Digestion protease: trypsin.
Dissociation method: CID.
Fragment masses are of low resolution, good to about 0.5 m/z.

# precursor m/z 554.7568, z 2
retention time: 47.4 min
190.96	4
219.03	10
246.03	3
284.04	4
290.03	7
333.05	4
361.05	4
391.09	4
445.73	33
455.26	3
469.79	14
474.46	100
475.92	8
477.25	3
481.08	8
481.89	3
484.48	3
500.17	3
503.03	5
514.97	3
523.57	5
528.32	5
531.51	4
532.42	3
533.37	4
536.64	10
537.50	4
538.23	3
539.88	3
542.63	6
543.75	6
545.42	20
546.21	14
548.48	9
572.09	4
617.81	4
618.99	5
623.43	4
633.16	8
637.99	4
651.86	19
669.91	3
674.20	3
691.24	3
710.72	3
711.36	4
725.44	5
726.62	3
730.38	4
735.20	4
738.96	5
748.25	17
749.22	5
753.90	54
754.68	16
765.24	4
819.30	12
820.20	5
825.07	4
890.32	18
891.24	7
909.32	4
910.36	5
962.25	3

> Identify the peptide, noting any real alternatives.
FAAADSFDHK
Certainty: 0.99

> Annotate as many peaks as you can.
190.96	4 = a2
219.03	10 = b2
246.03	3 = unassigned
284.04	4 = y2
290.03	7 = b3
333.05	4 = a4
361.05	4 = b4
391.09	4 = unassigned
445.73	33 = y8++
455.26	3 = unassigned
469.79	14 = unassigned
474.46	100 = unassigned
475.92	8 = unassigned
477.25	3 = unassigned
481.08	8 = y9++
481.89	3 = unassigned
484.48	3 = unassigned
500.17	3 = unassigned
503.03	5 = unassigned
514.97	3 = unassigned
523.57	5 = unassigned
528.32	5 = unassigned
531.51	4 = unassigned
532.42	3 = unassigned
533.37	4 = unassigned
536.64	10 = unassigned
537.50	4 = unassigned
538.23	3 = unassigned
539.88	3 = unassigned
542.63	6 = unassigned
543.75	6 = unassigned
545.42	20 = unassigned
546.21	14 = unassigned
548.48	9 = unassigned
572.09	4 = unassigned
617.81	4 = unassigned
618.99	5 = unassigned
623.43	4 = unassigned
633.16	8 = y5
637.99	4 = unassigned
651.86	19 = unassigned
669.91	3 = unassigned
674.20	3 = unassigned
691.24	3 = unassigned
710.72	3 = unassigned
711.36	4 = unassigned
725.44	5 = unassigned
726.62	3 = unassigned
730.38	4 = unassigned
735.20	4 = unassigned
738.96	5 = unassigned
748.25	17 = y6
749.22	5 = y6 13C
753.90	54 = unassigned
754.68	16 = unassigned
765.24	4 = unassigned
819.30	12 = y7
820.20	5 = y7 13C
825.07	4 = unassigned
890.32	18 = y8
891.24	7 = y8 13C
909.32	4 = unassigned
910.36	5 = unassigned
962.25	3 = b9

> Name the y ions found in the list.
y2, y5, y6, y7, y8 and y9.

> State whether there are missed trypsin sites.
None present.

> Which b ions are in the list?
b2, b3, b4 and b9.

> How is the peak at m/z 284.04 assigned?
For m/z 284.04, the assignment is y2: the last 2 residues (HK), charge 1+.